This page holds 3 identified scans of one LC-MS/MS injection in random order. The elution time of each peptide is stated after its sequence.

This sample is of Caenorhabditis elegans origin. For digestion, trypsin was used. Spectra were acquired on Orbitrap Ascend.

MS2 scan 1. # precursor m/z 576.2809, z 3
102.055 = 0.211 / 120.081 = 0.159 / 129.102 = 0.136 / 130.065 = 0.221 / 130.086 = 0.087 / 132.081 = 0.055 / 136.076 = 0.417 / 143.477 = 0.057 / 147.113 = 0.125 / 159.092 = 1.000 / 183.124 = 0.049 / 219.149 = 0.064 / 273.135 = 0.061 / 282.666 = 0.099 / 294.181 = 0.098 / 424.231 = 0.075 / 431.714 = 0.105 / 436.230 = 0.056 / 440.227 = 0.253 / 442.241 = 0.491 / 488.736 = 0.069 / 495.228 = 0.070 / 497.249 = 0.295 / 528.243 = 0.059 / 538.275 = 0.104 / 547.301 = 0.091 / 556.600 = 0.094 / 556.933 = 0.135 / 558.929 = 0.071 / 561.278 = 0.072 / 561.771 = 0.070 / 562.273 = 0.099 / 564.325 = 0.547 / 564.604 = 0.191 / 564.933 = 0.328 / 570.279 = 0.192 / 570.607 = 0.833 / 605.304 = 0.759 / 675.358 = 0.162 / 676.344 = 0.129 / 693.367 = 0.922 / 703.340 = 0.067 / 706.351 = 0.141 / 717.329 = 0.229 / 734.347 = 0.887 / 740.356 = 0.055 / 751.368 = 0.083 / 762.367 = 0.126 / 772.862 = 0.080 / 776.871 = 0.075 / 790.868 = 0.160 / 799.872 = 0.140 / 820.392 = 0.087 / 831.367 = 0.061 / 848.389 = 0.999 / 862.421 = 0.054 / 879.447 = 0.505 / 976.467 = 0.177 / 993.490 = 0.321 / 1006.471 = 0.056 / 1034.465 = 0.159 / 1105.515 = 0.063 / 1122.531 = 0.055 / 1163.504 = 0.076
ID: (+26)-RASTYENWENRFK, 85%
Fragment ions: {"immonium E": 102.055, "immonium F": 120.081, "y1-H2O": 129.102, "y1-NH3": 130.086, "immonium Y": 136.076, "y1": 147.113, "immonium W": 159.092, "b1": 183.124, "y4²⁺": 282.666, "y2": 294.181, "b4-H2O": 424.231, "y6-NH3²⁺": 431.714, "y6²⁺": 440.227, "b4": 442.241, "y7-NH3²⁺": 488.736, "y7²⁺": 497.249, "y4-NH3": 547.301, "y8²⁺": 561.771, "y4": 564.325, "p-H2O³⁺": 570.279, "p-NH3³⁺": 570.607, "b5": 605.304, "y5-H2O": 675.358, "y5-NH3": 676.344, "y5": 693.367, "a6": 706.351, "b11²⁺": 717.329, "b6": 734.347, "y12²⁺": 772.862, "b12²⁺": 790.868, "a7": 820.392, "b7-NH3": 831.367, "b7": 848.389, "y6-NH3": 862.421, "y6": 879.447, "y7-NH3": 976.467, "y7": 993.490, "a8": 1006.471, "b8": 1034.465, "y8-NH3": 1105.515, "y8": 1122.531, "b9": 1163.504}
Elution time: 40.6 minutes

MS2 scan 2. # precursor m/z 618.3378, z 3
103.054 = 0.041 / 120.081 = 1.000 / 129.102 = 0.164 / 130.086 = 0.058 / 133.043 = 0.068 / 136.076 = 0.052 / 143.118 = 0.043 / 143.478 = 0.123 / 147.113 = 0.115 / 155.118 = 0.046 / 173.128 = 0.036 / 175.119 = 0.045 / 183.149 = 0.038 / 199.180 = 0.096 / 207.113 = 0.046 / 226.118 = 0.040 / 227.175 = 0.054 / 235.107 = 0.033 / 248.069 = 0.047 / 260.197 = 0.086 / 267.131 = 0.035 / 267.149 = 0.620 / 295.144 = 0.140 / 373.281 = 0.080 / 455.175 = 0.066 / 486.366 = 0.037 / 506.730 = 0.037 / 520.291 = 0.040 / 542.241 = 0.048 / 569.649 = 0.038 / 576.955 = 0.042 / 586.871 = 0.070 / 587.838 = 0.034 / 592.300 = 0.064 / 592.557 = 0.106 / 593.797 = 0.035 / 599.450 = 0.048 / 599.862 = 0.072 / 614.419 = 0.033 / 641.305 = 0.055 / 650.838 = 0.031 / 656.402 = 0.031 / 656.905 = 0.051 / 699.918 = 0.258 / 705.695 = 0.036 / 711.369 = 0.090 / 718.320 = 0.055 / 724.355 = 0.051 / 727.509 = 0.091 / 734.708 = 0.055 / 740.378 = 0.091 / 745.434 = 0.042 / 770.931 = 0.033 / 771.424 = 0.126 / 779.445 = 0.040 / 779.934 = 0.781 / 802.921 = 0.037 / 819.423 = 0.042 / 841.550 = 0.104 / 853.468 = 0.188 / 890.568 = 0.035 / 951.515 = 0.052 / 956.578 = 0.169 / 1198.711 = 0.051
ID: FFC(cam)SINKN(deam)NQLLLIK, 95%
Fragment ions: {"immonium F": 120.081, "y1-H2O": 129.102, "y1-NH3": 130.086, "immonium C(cam)": 133.043, "y1": 147.113, "int LL-CO": 199.180, "int LL": 227.175, "int C(cam)S": 248.069, "y2": 260.197, "a2": 267.149, "b2": 295.144, "y3": 373.281, "b3": 455.175, "y4": 486.366, "b8²⁺": 506.730, "y13³⁺": 520.291, "y5": 599.450, "y10²⁺": 599.862, "y11²⁺": 656.402, "y12²⁺": 699.918, "y6": 727.509, "y13-H2O²⁺": 770.931, "y13-NH3²⁺": 771.424, "y13²⁺": 779.934, "y7": 841.550, "y14²⁺": 853.468, "y8": 956.578, "y10": 1198.711}
Elution time: 55.7 minutes

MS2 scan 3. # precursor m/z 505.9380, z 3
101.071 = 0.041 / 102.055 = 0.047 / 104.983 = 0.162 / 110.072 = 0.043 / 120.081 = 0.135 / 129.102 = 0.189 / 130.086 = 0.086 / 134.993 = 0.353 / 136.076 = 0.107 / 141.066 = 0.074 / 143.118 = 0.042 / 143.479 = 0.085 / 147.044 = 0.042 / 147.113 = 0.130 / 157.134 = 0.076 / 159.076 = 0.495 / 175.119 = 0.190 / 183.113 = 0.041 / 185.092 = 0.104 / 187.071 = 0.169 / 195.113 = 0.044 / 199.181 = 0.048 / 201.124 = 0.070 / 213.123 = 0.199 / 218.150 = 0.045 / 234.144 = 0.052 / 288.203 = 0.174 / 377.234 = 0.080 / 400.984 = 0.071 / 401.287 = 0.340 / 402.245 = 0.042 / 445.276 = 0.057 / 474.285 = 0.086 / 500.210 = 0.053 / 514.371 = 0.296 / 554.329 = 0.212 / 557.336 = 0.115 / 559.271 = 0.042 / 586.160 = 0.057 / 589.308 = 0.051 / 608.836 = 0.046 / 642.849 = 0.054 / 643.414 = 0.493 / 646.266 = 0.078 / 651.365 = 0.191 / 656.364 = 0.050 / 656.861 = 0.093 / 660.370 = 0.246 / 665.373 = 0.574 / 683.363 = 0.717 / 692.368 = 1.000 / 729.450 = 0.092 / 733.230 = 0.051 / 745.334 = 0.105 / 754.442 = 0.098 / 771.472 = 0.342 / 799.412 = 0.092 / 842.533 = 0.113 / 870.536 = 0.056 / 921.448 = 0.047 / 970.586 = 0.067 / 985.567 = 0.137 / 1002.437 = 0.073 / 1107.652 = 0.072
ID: DASQ(deam)KDVQELLLR, 98%
Fragment ions: {"immonium Q": 101.071, "immonium E": 102.055, "a2": 159.076, "y1": 175.119, "b2": 187.071, "y2": 288.203, "y6-H2O²⁺": 377.234, "y3": 401.287, "y4": 514.371, "y9²⁺": 557.336, "y5": 643.414, "b6": 646.266, "y11-H2O²⁺": 656.364, "y11-NH3²⁺": 656.861, "y11²⁺": 665.373, "b7": 745.334, "y6-NH3": 754.442, "y6": 771.472, "y7": 870.536, "y8": 985.567, "b9": 1002.437}
Elution time: 49.5 minutes